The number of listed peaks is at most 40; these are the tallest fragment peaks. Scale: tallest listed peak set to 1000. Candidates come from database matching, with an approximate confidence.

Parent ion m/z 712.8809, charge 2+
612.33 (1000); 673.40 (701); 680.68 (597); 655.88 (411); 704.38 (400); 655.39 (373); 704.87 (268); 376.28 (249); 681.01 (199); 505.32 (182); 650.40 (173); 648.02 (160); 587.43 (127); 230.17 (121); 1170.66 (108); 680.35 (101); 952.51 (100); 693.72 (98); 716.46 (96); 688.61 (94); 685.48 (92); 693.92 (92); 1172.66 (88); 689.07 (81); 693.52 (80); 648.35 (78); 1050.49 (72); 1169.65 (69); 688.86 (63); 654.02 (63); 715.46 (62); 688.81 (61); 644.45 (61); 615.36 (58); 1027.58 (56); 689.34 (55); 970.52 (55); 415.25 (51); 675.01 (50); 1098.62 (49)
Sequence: [TMT6plex]-ANGGT[Phospho]PIEK[TMT6plex]
Chance of being right: 99%
Modifications: a TMT 6/10/11-plex tag on the N-terminus, phosphorylation on T5 and a TMT 6/10/11-plex tag on K9
Molecular formula: C53[13C]8H104N13[15N]2O21P
Calculated mass: 1423.7478 Da
Precursor mass error: -0.4 ppm
Intensity explained: 30%
Cleavages seen: 4 of 8
Species: Plasmodium falciparum
Observed mass: 1423.747 Da
Order not fixed by the main ion series: A1-N2, G3-T5, P6-I7
Assigned peaks:
612.33  b5-H3PO4
704.38  precursor-NH3^2
376.28  y1
505.32  y2
230.17  whole tag
715.46  y4
415.25  b2

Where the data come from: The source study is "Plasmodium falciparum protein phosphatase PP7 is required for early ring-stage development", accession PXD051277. Species of origin: Plasmodium falciparum 3D7. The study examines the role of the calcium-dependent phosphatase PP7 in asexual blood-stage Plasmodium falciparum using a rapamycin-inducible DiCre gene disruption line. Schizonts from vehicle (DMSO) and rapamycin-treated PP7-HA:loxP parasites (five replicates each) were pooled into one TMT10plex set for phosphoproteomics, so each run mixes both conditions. Conditions of this sample: strain: 3D7 DiCre PP7-HA:loxP; material: schizonts (saponin-lysed parasite pellet); medium: RPMI 1640 with Albumax II in human erythrocytes; extract: SMOAC phosphopeptide enrichment, basic reversed-phase fractionation; tmt channels: vehicle (DMSO) vs rapamycin-induced PP7 disruption, 5 each; fraction: fraction 4. Proteolysis: trypsin. Instrument: Orbitrap Eclipse; fragmentation: CID.